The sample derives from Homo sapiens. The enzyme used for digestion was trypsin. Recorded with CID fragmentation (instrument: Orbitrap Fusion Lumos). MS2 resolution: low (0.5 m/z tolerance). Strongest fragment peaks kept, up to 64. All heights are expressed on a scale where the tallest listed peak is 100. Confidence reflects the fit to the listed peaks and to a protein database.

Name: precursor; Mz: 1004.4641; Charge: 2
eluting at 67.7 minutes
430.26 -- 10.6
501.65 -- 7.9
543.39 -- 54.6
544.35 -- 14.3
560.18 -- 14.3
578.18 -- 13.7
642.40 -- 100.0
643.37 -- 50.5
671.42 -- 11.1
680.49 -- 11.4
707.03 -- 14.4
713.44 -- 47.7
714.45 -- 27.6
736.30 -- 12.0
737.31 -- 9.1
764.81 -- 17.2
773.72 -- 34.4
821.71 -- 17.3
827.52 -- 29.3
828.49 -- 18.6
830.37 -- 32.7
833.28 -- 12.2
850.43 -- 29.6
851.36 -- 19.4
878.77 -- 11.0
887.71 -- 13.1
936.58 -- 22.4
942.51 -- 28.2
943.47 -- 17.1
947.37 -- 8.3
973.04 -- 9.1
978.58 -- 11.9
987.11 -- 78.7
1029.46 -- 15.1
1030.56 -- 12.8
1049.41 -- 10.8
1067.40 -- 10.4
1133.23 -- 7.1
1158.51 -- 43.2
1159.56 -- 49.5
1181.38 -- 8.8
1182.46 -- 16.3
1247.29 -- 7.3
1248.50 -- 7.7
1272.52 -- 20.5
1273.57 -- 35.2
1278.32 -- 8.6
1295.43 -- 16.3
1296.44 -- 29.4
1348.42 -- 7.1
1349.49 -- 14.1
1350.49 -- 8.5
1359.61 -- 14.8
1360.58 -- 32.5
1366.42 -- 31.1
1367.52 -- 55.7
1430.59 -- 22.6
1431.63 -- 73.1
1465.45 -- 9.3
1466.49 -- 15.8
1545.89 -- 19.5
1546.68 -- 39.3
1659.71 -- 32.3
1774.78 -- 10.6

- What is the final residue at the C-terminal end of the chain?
  Threonine, written T.

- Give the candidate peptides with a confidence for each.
  [TMT6plex]-EALVANDSENSADLDDT
Estimated probability: 0.99
Other possibilities: none

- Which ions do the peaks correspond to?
  b(4)	642.40
b(3)	543.39
b(4) isotope	643.37
b(5)	713.44
b(9)	1158.51
y(13)	1366.42
y(8)	850.43
b(6)	827.52
b(7)	942.51
b(5) isotope	714.45
b(12)	1430.59
b(10)	1272.52
b(13)	1545.89
y(8) isotope	851.36
b(6) isotope	828.49
b(7) isotope	943.47
y(12)	1295.43
b(8)	1029.46
b(11)	1359.61
b(3) isotope	544.35
y(5)-H2O	560.18
y(13)-NH3	1349.49
y(5)	578.18
y(8)-NH3	833.28
y(7)	736.30
y(10)-NH3	1049.41
b(2)	430.26
y(14)	1465.45
y(11)	1181.38
y(13)-NH3 isotope	1350.49
y(13)-H2O	1348.42

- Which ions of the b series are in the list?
  b2, b3, b4, b5, b6, b7, b8, b9, b10, b11, b12 and b13.

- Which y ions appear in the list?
  y5, y7, y8, y11, y12, y13 and y14.